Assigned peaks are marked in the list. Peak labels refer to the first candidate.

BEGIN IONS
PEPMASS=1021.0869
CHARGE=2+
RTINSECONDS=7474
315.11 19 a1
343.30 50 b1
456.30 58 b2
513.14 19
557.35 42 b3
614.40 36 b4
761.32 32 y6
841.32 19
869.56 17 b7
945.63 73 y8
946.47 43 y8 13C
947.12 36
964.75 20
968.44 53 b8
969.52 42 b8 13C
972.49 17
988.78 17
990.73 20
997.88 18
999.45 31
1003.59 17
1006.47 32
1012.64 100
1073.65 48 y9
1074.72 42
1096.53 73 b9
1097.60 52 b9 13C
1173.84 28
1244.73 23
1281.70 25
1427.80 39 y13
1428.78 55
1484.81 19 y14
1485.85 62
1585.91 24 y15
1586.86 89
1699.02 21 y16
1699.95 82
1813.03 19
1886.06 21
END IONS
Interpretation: [+229.1629]-LLTGPSAVQPSPFQLTR, probability 99%
Formula: C90[13C]4H154N23[15N]O26 | Error: +1.1 ppm | Matched intensity: 48% | Backbone bonds with an ion: 8 of 16 | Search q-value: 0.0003 | Protein: C2 domain-containing protein (PAPYR_905, A0ABQ8UT28) | Protein positions: 971-987 | Organism: Paratrimastix pyriformis | Measured neutral mass: 2040.159 Da | Order not shown by the fragments: P5-A7, P10-S11, P12-R17

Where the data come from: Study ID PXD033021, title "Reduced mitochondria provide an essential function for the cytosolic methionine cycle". Species of origin: Paratrimastix pyriformis. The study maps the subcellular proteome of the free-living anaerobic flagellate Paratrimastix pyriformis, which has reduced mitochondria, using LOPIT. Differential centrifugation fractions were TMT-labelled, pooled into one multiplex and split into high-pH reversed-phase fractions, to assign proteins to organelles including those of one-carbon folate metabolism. Conditions of this sample: material: cells; tmt channels: differential centrifugation subcellular fractions (LOPIT). Enzyme: trypsin. Spectra were recorded on Orbitrap Fusion using CID fragmentation. Expect fragment mass errors of up to 0.5 m/z.